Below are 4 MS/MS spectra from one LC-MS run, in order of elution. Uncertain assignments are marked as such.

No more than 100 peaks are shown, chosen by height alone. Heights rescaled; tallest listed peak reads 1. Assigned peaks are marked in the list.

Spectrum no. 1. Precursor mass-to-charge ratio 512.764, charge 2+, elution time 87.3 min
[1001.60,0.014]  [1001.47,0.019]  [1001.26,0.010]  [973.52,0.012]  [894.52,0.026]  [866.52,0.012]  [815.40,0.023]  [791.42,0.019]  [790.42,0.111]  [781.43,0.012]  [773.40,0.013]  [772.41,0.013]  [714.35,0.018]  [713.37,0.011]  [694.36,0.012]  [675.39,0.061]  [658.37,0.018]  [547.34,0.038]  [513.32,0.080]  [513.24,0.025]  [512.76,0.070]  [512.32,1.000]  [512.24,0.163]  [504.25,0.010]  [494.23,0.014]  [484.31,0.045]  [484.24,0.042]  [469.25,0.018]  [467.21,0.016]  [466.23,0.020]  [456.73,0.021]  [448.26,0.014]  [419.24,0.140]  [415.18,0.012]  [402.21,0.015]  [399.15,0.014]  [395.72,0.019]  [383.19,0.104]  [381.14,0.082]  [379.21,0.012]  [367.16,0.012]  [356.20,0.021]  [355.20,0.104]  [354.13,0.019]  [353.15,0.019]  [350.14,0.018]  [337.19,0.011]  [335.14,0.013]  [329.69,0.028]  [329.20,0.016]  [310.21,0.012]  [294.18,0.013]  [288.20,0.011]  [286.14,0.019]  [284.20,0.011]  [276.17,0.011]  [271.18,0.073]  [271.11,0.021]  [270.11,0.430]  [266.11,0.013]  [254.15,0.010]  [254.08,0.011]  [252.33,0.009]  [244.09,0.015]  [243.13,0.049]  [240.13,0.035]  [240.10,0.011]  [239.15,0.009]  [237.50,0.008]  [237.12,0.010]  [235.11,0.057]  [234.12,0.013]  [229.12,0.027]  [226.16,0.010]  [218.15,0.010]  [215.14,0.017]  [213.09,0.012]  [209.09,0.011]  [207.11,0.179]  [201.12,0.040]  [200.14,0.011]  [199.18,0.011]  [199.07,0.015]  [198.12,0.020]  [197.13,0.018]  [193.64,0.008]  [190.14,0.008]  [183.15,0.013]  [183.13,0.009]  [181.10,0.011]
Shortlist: unknown

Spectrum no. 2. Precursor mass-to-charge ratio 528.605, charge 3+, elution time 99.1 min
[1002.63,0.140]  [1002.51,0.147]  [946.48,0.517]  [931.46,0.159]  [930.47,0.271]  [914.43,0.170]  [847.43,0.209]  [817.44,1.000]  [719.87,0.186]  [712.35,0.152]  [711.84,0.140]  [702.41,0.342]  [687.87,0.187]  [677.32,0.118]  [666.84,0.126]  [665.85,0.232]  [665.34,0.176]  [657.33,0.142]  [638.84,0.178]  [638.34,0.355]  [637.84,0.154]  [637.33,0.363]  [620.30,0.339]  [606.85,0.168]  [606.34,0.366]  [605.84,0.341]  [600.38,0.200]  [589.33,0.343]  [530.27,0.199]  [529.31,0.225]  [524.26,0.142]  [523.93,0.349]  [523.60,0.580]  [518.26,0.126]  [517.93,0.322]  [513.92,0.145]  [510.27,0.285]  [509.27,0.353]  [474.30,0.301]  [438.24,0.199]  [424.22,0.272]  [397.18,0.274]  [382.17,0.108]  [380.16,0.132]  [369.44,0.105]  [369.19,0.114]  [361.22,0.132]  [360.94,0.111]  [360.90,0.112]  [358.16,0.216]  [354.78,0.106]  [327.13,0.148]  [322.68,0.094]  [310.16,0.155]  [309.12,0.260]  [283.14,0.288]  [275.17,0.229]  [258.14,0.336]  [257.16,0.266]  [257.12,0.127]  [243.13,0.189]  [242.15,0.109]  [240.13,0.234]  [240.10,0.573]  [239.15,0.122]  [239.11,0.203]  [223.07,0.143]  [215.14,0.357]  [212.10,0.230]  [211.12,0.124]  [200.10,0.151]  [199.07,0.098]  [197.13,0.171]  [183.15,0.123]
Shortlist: no reliable match

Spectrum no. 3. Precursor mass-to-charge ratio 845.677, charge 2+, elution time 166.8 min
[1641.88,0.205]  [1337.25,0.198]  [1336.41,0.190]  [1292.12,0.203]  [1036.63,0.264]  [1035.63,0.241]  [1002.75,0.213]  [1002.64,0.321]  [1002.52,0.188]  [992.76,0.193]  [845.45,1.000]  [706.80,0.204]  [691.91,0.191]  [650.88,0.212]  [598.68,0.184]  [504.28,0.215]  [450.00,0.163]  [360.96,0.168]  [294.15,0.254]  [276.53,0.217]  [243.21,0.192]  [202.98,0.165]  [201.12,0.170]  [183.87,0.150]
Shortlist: no peptide assigned

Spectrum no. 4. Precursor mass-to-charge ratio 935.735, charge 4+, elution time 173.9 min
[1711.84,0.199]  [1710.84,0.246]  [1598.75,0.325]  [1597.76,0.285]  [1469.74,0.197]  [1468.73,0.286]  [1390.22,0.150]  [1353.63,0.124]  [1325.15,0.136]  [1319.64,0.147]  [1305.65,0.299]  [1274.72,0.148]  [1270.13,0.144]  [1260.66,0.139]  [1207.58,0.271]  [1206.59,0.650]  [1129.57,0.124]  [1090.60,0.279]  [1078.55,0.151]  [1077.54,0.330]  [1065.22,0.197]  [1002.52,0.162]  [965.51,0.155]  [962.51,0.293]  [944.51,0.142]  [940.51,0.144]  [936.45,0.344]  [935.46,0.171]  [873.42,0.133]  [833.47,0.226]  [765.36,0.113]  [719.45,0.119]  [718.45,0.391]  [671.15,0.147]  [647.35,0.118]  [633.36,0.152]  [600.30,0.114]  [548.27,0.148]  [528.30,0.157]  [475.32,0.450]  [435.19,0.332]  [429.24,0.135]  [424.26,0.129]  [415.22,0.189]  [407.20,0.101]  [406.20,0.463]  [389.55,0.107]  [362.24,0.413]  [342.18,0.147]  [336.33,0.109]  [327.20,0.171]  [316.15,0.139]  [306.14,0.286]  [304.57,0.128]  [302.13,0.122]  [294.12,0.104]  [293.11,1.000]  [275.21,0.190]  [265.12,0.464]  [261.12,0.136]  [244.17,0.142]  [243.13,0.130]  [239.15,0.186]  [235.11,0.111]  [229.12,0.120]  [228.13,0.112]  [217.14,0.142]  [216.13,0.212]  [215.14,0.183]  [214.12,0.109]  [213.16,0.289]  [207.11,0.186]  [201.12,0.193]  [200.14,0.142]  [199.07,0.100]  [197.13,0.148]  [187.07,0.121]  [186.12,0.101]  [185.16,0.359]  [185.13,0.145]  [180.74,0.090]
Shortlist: unassigned

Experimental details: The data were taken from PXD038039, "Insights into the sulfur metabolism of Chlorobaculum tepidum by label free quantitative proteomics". Sample organism: Chlorobaculum tepidum TLS. Sample details: material: whole cell lysate; time: 40 hours post incubation. Protease: trypsin. Fragmentation type: HCD.